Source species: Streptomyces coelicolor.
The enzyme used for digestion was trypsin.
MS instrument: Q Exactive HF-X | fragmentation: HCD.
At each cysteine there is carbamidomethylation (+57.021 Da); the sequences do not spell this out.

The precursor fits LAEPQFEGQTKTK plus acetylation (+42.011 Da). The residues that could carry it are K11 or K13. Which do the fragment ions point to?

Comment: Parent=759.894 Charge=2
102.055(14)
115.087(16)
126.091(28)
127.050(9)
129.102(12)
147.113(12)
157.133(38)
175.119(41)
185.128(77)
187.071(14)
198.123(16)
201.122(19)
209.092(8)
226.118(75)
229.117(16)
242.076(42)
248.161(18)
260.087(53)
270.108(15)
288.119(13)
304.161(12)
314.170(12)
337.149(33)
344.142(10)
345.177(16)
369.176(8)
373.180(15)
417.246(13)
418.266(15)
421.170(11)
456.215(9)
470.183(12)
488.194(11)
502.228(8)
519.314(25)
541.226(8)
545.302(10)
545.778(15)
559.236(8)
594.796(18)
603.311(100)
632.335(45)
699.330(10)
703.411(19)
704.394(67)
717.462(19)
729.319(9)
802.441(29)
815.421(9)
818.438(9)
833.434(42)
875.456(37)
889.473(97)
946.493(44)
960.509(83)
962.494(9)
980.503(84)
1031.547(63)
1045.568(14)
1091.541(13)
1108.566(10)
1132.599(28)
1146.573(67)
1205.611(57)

Site = K11; peptide = LAEPQFEGQTK(ac)TK. The signal assigned to y1 at 147.113 and y2 at 248.161 is compatible with K11 and not with K13.

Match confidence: very strong, 99%
What each peak is: imm E at 102.055, imm K(ac)-17 at 126.091, y1-18 at 129.102, y1 at 147.113, a2 at 157.133, b2 at 185.128, y2 at 248.161, b3 at 314.170, y3 at 418.266, internal EPQF at 502.228, y4 at 519.314, y9-18(2+) at 545.778, y10-17(2+) at 594.796, y10(2+) at 603.311, y6 at 704.394, y7-18 at 815.421, y7 at 833.434, y8-18 at 962.494, y8 at 980.503, y9-17 at 1091.541, y9 at 1108.566, y10 at 1205.611